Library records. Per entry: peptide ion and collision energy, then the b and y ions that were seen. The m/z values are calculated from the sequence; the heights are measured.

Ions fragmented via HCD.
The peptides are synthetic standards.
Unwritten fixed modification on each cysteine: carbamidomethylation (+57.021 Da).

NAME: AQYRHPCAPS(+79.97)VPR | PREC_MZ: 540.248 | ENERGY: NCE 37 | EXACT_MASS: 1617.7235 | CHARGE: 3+
175.119 | 0.280 = y1
200.103 | 0.200 = b2
272.172 | 0.280 = y2
318.149 | 0.050 = y5²⁺
328.667 | 0.070 = b5²⁺
371.240 | 0.090 = y3
377.193 | 0.040 = b6²⁺
457.208 | 0.220 = b7²⁺
492.727 | 0.130 = b8²⁺
519.267 | 0.790 = b4
656.326 | 1.000 = b5
984.447 | 0.050 = b8

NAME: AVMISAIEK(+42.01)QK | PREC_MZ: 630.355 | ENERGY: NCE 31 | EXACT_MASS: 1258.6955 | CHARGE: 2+
147.113 | 0.020 = y1
171.113 | 0.310 = b2
275.171 | 0.040 = y2
302.153 | 0.320 = b3
415.237 | 0.030 = b4
445.277 | 0.140 = y3
502.269 | 0.020 = b5
545.302 | 0.020 = y9²⁺
557.302 | 0.010 = b10²⁺
573.307 | 0.020 = b6
574.320 | 0.190 = y4
687.404 | 0.210 = y5
758.441 | 0.240 = y6
815.433 | 0.010 = b8
845.473 | 1.000 = y7
958.557 | 0.310 = y8
1089.597 | 0.230 = y9

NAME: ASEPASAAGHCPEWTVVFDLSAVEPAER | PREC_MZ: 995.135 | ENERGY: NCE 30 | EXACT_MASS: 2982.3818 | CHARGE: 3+
159.076 | 0.030 = b2
175.119 | 0.170 = y1
385.172 | 0.020 = b4
456.209 | 0.020 = b5
472.251 | 0.880 = y4
568.743 | 0.030 = b12²⁺
601.294 | 0.430 = y5
614.278 | 0.020 = b7
633.264 | 0.210 = b13²⁺
700.362 | 0.620 = y6
726.304 | 0.070 = b14²⁺
771.400 | 0.610 = y7
776.828 | 0.200 = b15²⁺
826.362 | 0.120 = b16²⁺
858.432 | 1.000 = y8
875.896 | 0.070 = b17²⁺
879.396 | 0.060 = b10
949.431 | 0.030 = b18²⁺
971.516 | 0.440 = y9
1039.426 | 0.100 = b11
1086.543 | 0.490 = y10
1233.611 | 0.550 = y11
1265.521 | 0.150 = b13
1332.679 | 0.380 = y12
1431.748 | 0.060 = y13
1451.601 | 0.030 = b14
1552.649 | 0.030 = b15

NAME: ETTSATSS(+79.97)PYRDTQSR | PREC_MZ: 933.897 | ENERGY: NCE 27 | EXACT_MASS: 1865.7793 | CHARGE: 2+
175.119 | 0.140 = y1
262.151 | 0.080 = y2
390.210 | 0.090 = y3
491.257 | 0.710 = y4
511.754 | 1.000 = y8²⁺
591.262 | 0.060 = b6
595.253 | 0.110 = y9²⁺
606.284 | 0.330 = y5
638.770 | 0.110 = y10²⁺
689.293 | 0.180 = y11²⁺
724.812 | 0.200 = y12²⁺
762.385 | 0.090 = y6
768.328 | 0.220 = y13²⁺
818.852 | 0.250 = y14²⁺
869.376 | 0.200 = y15²⁺
1022.501 | 0.600 = y8
1189.500 | 0.060 = y9
1261.510 | 0.110 = b11
1276.532 | 0.060 = y10
1376.537 | 0.140 = b12
1377.579 | 0.070 = y11

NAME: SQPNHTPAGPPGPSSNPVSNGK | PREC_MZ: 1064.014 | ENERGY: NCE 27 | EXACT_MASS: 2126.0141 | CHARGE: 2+
405.209 | 0.222 = y4
564.253 | 0.222 = b5
601.330 | 0.333 = y6
665.300 | 0.667 = b6
833.390 | 0.222 = b8
890.411 | 0.222 = b9
956.469 | 1.000 = y20²⁺
1237.617 | 0.222 = y13
1294.639 | 0.222 = y14
1462.729 | 0.778 = y16
1526.698 | 0.111 = b16
1563.776 | 0.111 = y17

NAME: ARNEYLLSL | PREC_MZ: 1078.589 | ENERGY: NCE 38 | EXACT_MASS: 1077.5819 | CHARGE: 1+
219.134 | 0.150 = y2
228.146 | 0.575 = b2
332.218 | 0.050 = y3
342.188 | 0.325 = b3
471.231 | 1.000 = b4
634.294 | 0.425 = b5
747.378 | 0.325 = b6
860.462 | 0.250 = b7
947.495 | 0.275 = b8
1007.552 | 0.050 = y8

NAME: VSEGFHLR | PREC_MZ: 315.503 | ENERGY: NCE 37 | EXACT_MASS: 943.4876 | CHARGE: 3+
175.119 | 1.000 = y1
187.108 | 0.030 = b2
213.135 | 0.560 = y3²⁺
286.669 | 0.060 = y4²⁺
288.203 | 0.850 = y2
315.180 | 0.070 = y5²⁺
425.262 | 0.710 = y3
572.330 | 0.170 = y4
629.352 | 0.780 = y5
758.394 | 0.080 = y6